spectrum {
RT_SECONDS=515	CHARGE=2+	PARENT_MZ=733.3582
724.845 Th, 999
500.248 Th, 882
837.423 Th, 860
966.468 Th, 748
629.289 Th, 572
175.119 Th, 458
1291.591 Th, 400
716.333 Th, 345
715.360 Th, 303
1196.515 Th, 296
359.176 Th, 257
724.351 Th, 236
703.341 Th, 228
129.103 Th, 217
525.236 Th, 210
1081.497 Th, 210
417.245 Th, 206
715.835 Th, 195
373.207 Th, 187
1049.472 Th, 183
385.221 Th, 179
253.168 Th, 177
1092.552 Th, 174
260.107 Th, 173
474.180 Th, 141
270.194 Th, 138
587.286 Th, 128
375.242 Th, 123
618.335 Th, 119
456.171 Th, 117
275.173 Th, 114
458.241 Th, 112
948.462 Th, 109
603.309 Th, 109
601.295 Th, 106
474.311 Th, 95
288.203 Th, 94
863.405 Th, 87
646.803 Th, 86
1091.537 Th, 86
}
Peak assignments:
175.12: y_1
253.17: b_2-NH3
270.19: b_2
385.22: b_3
417.25: y_3
500.25: b_4
525.24: b_9^2
601.30: a_5
603.31: y_5
629.29: b_5
724.35: precursor-H2O^2
724.85: precursor-NH3^2
837.42: y_7
863.41: b_7
948.46: y_8-H2O
966.47: y_8
1049.47: b_9
1081.50: y_9
1196.52: y_10
1291.59: b_11
Best match: IRDDEPHGEIER [99%]
Calculated monoisotopic mass: 1464.6957 Da
Precursor mass error: +4.2 ppm
Explained intensity: 69%
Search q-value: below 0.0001

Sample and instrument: Species in the dataset: Nitratidesulfovibrio vulgaris str. Hildenborough and Methanococcus maripaludis S2. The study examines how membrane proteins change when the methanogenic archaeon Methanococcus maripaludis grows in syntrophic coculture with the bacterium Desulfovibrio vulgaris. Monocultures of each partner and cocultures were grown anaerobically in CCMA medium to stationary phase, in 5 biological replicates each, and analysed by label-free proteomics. Conditions of this sample: treatment: monoculture; material: whole cells; medium: CCMA medium, anaerobic, 37 °C; time: stationary phase. Protease: trypsin. Fragmentation was carried out by HCD, with Orbitrap Exploris 480 as the instrument.